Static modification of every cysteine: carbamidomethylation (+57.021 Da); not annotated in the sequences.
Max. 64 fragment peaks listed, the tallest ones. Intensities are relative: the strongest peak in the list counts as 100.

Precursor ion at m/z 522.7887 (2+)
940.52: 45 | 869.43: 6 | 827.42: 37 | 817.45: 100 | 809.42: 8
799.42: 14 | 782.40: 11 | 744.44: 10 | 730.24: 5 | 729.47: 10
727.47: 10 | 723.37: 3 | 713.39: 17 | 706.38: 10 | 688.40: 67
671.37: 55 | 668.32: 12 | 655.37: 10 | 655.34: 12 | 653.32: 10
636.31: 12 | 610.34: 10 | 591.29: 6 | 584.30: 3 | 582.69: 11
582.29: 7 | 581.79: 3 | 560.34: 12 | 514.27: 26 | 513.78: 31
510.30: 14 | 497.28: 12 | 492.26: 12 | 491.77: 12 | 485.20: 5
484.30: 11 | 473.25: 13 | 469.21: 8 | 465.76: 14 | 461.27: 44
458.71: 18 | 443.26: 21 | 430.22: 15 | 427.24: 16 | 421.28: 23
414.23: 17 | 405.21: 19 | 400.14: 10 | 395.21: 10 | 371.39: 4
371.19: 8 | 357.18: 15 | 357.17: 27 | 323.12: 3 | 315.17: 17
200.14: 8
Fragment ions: 200.14 a2 | 315.17 y3-H2O | 357.17 b3 | 371.19 internal IEQ | 405.21 b7-H2O(2+) | 443.26 y4-H2O | 461.27 y4 | 465.76 y8(2+) | 513.78 precursor-H2O(2+) | 514.27 precursor-NH3(2+) | 560.34 y5 | 584.30 b5 | 671.37 y6-NH3 | 688.40 y6 | 799.42 y7-H2O | 809.42 b7-H2O | 817.45 y7 | 827.42 b7
First choice: NIEQVKDAK
Estimated confidence: confident, 99%
Modifications: none
Chemical formula: C44H77N13O16
Theoretical neutral mass: 1043.5611 Da
Mass error: +1.6 ppm
Share of listed intensity explained: 54%
Bond coverage: 6 of 8
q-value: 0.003
Observed mass: 1043.563 Da
Specificity: one end was not made by the enzyme
Order not fixed by the main ion series: K6-D7, A8-K9

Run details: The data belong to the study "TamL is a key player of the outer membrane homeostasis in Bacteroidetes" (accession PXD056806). Origin (species): Flavobacterium johnsoniae. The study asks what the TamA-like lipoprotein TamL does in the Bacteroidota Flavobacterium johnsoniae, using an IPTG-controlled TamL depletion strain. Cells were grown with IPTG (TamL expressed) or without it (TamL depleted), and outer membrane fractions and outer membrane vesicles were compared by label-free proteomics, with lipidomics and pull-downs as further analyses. The sample: medium: CYE medium. The protease used was trypsin. Mass spectrometer: timsTOF Pro.